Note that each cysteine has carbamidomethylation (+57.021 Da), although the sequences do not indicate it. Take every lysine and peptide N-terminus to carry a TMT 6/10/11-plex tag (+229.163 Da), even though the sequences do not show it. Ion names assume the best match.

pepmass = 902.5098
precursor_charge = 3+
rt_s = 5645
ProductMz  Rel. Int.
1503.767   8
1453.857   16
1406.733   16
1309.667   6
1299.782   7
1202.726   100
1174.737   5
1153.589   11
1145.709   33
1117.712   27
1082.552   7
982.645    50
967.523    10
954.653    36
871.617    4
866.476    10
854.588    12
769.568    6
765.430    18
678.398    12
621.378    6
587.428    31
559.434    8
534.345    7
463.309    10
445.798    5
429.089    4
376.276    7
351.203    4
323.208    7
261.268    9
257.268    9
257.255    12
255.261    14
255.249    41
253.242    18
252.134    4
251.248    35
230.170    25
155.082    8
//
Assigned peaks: 155.082 internal GP, 230.170 whole tag, 252.134 internal GPP, 351.203 internal PPGV, 376.276 y1, 463.309 y2, 534.345 y3, 559.434 a1, 587.428 b1, 621.378 y4, 678.398 y5, 765.430 y6, 769.568 a3, 854.588 b4, 866.476 y7, 954.653 a5, 967.523 y8, 982.645 b5, 1082.552 y9, 1117.712 a6, 1145.709 b6, 1153.589 y10, 1174.737 a7, 1202.726 b7, 1299.782 b8, 1309.667 y12, 1406.733 y13, 1453.857 b10
Plausible peptides:
* KPLGQYGPPGVADTTSGSASK [0.99]
Mods: only the fixed ones; Error: +2.6 ppm; Bonds covered: 18 of 20; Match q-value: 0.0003; Protein: Elongation factor 1-beta (A0A3Q2EGB0); Location: 151-171; Order not shown by the fragments: P2-G4

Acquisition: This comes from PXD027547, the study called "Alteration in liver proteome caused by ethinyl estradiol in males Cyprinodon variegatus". The sample was sourced from Cyprinodon variegatus. The sample: run type: fraction series; material: liver; sex: male; TMT mix: 5 ethinyl estradiol 100 ng/L pools and 5 solvent control (DMSO) pools; time: 7 days exposure. Proteins were digested with trypsin. Note that the instrument was LTQ Orbitrap Elite.